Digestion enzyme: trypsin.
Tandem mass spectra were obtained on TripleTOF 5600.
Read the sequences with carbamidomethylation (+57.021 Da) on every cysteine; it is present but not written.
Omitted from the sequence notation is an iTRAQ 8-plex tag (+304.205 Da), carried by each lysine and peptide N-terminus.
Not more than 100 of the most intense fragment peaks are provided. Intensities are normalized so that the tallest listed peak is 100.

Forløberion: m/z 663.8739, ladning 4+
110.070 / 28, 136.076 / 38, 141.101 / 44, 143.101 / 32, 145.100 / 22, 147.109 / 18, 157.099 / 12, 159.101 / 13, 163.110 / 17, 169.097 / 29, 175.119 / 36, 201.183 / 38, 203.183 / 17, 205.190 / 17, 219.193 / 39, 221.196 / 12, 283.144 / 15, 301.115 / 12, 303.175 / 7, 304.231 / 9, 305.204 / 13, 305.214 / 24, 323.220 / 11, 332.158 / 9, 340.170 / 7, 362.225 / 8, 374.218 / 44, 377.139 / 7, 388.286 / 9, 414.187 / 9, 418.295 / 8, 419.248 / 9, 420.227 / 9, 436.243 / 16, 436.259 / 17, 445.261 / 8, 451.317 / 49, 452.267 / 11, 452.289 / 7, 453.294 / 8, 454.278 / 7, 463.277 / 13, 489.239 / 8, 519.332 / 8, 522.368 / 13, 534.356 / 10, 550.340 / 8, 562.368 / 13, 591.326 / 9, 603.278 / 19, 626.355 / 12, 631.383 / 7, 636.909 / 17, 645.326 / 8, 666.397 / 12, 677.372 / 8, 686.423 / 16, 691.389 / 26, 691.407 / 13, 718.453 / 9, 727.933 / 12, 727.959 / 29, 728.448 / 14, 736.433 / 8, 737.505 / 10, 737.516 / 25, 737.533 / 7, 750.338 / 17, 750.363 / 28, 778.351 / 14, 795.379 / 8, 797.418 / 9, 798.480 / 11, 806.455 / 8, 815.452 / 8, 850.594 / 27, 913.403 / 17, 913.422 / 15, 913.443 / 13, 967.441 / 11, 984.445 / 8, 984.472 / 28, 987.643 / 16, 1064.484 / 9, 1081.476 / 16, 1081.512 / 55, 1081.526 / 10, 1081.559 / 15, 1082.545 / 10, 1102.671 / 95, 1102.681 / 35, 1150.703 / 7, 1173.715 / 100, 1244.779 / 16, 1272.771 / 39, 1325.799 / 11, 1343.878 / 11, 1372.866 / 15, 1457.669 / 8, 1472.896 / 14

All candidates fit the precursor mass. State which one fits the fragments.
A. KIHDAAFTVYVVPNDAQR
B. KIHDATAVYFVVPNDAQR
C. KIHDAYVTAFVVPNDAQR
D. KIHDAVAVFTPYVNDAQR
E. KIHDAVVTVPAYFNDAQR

E, namely KIHDAVVTVPAYFNDAQR.

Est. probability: 99%
Explained peaks: Imm-H (110.070), Imm-Y (136.076), y1+ (175.119), int(NDA) (301.115), y2+ (303.175), intact tag (305.214), int(PAY) (332.158), y3+ (374.218), y4+ (489.239), y5+ (603.278), b6++ (636.909), b7++ (686.423), b8-H2O++ (727.959), b8-NH3++ (728.448), b1+ (737.516), y6+ (750.363), b2+ (850.594), y7+ (913.422), y8-NH3+ (967.441), y8+ (984.445), b3+ (987.643), y9-NH3+ (1064.484), y9+ (1081.512), b4+ (1102.681), b5+ (1173.715), b6+ (1272.771), b8+ (1472.896)